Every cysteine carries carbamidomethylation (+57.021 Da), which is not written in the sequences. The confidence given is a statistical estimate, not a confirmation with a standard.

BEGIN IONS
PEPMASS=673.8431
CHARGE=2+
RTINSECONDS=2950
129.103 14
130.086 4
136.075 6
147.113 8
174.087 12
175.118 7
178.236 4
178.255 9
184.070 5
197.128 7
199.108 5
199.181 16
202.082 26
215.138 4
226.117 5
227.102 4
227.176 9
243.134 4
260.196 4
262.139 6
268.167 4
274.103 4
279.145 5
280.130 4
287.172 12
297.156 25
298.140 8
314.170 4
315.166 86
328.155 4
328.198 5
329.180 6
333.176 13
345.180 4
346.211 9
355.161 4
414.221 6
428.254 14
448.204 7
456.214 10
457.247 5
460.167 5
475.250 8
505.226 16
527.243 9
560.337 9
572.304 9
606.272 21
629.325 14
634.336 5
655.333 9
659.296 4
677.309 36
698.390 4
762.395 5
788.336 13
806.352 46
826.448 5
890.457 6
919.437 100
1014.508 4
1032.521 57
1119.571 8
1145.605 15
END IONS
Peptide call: NSLIIEATGDADK, probability 0.99
Mods: none | Chemical formula: C56H95N15O23 | Explained intensity: 73% | Cleavages seen: 11 of 12 | Neutral mass: 1345.672 Da | Order not fixed by the main ion series: N1-S2
Labelled peaks:
* 919.437 = y9
* 315.166 = b3
* 1032.521 = y10
* 806.352 = y8
* 677.309 = y7
* 202.082 = b2
* 297.156 = b3-H2O
* 606.272 = y6
* 505.226 = y5
* 199.181 = int LI-CO
* 1145.605 = y11
* 129.103 = y1-H2O
* 428.254 = b4
* 788.336 = y8-H2O
* 333.176 = y3
* 174.087 = a2
* 287.172 = a3
* 227.176 = int LI
* 298.140 = b3-NH3
* 147.113 = y1
* 448.204 = y4
* 262.139 = y2
* 184.070 = b2-H2O
* 215.138 = int IE-CO
* 274.103 = int TGD
* 130.086 = y1-NH3
* 243.134 = int IE
* 1014.508 = b10
* 659.296 = y7-H2O
* 314.170 = int IEA

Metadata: The sample analysed here came from Moorella thermoacetica ATCC 39073. Sample details: strain: ATCC 39073. The proteins were cleaved with trypsin. Peptides were fragmented with HCD and the spectra were recorded on Orbitrap Fusion Lumos.